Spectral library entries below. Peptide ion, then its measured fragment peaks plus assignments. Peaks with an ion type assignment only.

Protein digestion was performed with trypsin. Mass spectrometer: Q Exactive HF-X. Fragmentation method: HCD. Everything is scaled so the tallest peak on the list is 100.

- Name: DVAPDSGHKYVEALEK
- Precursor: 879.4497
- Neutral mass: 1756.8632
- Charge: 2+
       m/z     Height annotation
    129.10          8     y1-H2O
    130.09          5     y1-NH3
    147.11         11         y1
    187.11         22         a2
    213.09          4    int(PD)
    215.11         43         b2
    258.15         11         a3
    276.16         15         y2
    286.14         14         b3
    300.12          3   int(PDS)
    389.24          7         y3
    460.28         12         y4
    589.33          7         y5
    622.30          3 int(PDSGHK)
    630.84         18     y11 2+
    685.33          3     b13 2+
    727.88          6 y13-H2O 2+
    728.37          6 y13-NH3 2+
    736.88        100     y13 2+
    741.87          3     b14 2+
    763.39          4 y14-H2O 2+
    772.40         40     y14 2+
    779.35          4         b8
    806.39          7     b15 2+
    821.94          9     y15 2+
    851.46          9         y7
    870.44          7 parent-H2O 2+
    870.94          9 parent-NH3 2+
    907.44          5         b9
    979.56          5         y8
   1169.58          5        b11
   1173.64          4        y10
   1260.68          5        y11
   1298.61          5        b12
   1369.66          5        b13
   1472.76         19        y13
   1482.74          7        b14
Confidence: high

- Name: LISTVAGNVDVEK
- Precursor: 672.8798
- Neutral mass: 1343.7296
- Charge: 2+
       m/z     Height annotation
    129.10         48     y1-H2O
    147.11         33         y1
    199.18        100         a2
    227.18         41         b2
    397.25         14     b4-H2O
    490.25         11         y4
    760.39         34         y7
    831.43         70         y8
    930.50         22         y9
   1031.54         13        y10
   1118.58         67        y11
Confidence: high